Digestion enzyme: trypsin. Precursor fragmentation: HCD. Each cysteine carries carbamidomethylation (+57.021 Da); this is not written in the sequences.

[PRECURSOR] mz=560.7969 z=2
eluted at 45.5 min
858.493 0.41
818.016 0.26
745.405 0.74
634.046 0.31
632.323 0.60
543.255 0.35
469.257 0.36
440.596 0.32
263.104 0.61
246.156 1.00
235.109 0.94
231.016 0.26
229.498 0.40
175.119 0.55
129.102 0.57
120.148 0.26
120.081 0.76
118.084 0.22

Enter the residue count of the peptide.
8 residues in total.

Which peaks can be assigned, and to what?
120.08 (imm. F), 175.12 (y1), 235.11 (a2), 263.10 (b2), 469.26 (y3), 632.32 (y4), 745.41 (y5), 858.49 (y6)

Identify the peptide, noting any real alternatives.
DFLIYFFR, probability 0.99

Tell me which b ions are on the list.
b2.

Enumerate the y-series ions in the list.
y1, y3, y4, y5 and y6.